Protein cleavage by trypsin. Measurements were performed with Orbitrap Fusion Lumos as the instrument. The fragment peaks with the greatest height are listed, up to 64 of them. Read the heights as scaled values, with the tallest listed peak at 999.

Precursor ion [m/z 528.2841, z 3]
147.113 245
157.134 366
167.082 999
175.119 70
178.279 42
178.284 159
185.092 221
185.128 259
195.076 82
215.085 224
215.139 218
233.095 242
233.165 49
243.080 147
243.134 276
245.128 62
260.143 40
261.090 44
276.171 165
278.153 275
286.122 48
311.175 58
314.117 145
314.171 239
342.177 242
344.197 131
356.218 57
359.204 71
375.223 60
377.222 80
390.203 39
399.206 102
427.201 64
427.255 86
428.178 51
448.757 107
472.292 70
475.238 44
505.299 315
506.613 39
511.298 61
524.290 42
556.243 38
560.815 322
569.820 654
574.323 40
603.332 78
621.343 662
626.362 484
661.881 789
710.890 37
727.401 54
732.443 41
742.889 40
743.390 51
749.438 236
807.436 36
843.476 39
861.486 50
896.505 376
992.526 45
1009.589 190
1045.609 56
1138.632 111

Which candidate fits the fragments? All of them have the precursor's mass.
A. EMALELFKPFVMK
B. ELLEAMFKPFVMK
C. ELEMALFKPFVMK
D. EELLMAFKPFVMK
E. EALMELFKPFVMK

A, EMALELFKPFVMK.

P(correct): 0.99
Peaks accounted for: 147.11 is y1, 278.15 is y2, 377.22 is y3, 524.29 is y4, 621.34 is y5, 311.18 is y5(2+), 749.44 is y6, 375.22 is y6(2+), 896.51 is y7, 448.76 is y7(2+), 1009.59 is y8, 505.30 is y8(2+), 1138.63 is y9, 569.82 is y9(2+), 626.36 is y10(2+), 661.88 is y11(2+), 727.40 is y12(2+), 261.09 is b2, 260.14 is y2-18, 560.82 is y9-18(2+), 243.08 is b2-18, 314.12 is b3-18, 427.20 is b4-18, 556.24 is b5-18, 233.10 is a2, 157.13 is int(AL-28), 185.13 is int(AL), 215.14 is int(LE-28), 243.13 is int(LE), 245.13 is int(PF), 276.17 is int(FK), 314.17 is int(ALE), 344.20 is int(PFV), 356.22 is int(LEL), 390.20 is int(ELF), 427.26 is int(ALEL), 472.29 is int(KPFV), 475.24 is int(PFVM)